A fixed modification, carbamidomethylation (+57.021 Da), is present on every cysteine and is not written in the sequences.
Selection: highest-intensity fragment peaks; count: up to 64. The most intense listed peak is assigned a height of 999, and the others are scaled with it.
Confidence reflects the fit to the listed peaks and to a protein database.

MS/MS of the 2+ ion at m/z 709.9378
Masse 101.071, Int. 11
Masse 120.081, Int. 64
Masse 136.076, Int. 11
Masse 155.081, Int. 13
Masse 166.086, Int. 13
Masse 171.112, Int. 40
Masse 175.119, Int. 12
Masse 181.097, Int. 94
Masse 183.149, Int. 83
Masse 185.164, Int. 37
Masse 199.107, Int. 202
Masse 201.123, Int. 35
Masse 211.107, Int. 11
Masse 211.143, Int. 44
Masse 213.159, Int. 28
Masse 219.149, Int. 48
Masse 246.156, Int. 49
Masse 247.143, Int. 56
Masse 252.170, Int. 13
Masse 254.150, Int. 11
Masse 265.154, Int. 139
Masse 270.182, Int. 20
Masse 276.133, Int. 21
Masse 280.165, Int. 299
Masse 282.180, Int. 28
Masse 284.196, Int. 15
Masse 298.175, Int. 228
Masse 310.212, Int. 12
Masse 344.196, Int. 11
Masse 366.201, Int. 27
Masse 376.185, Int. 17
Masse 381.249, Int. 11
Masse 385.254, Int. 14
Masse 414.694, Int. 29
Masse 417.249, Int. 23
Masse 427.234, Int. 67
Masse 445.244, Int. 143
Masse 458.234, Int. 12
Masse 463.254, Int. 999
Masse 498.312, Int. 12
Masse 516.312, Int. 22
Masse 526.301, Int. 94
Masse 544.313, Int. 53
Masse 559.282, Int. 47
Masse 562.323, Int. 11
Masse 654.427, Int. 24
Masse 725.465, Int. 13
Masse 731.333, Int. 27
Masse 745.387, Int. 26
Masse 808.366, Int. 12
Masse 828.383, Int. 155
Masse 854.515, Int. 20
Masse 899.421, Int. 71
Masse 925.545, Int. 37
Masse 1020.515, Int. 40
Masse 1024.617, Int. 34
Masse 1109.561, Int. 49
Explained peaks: 925.545 [y_9+], 1024.617 [y_10+], 282.180 [b_3+], 654.427 [y_6+], 854.515 [y_8+], 385.254 [y_3+], 725.465 [y_7+], 175.119 [y_1+]
Possible identities:
- LAPIVAEAGVIPLR [90%]
Modified residues: none
Calculated mass: 1417.8657 Da
Precursor mass error: -3.3 ppm
Matched intensity: 5%
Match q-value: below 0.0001
Order taken from the database: L1-P3, G9-I11, P12-L13
Probably co-isolated: LVAAGFGEFQPIAPGDTPDAR, charge 3, m/z 710.36; its peaks: 213.159 [b_2+], 246.156 [y_2+], 284.196 [b_3+], 458.234 [y_4+], 559.282 [y_5+], 731.333 [y_7+], 745.387 [b_8+], 828.383 [y_8+], 899.421 [y_9+], 1020.515 [b_10+], 1109.561 [y_11+]

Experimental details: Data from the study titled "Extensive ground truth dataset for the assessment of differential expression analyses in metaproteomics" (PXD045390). The protein sample was treated with trypsin for digestion. Instrument = Orbitrap Exploris 480; fragmentation = HCD.